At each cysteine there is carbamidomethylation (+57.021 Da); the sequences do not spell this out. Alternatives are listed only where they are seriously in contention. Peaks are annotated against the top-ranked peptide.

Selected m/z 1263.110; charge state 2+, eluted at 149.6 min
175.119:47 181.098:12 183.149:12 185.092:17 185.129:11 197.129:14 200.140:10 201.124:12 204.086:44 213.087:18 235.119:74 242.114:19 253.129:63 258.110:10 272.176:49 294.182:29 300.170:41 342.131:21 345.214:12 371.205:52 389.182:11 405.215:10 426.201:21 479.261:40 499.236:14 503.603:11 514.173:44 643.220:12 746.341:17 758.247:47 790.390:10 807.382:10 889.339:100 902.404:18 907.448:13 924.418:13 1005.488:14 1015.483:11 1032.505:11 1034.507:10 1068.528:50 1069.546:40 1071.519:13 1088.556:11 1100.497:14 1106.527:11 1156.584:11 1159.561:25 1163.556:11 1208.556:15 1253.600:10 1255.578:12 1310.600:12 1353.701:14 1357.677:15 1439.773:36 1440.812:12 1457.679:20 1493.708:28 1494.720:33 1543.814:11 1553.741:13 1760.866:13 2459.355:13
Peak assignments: 272.18 is a(2) | 294.18 is y(2) | 300.17 is b(2) | 371.21 is b(3) | 405.22 is y(3)-NH3 | 479.26 is y(4) | 807.38 is y(14)-NH3^2+ | 1015.48 is b(17)-NH3^2+ | 1032.51 is b(8) | 1068.53 is y(9) | 1457.68 is b(12) | 1493.71 is y(13) | 1494.72 is y(13) isotope
Top candidate: WLAYPTYHPVNDPYTDLGQFK
ID confidence: 90%
Modifications: none
Elemental formula: C121H165N27O33
Calculated mass: 2524.2063 Da
Intensity explained: 27%
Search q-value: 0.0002
Protein: Prenylcys_lyase domain-containing protein (A0A3Q0KKU2)

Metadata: Derived from Schistosoma mansoni. Sample conditions: material: male head; time: adult, 45 days after mouse infection; sex: male. The enzyme used for digestion was trypsin.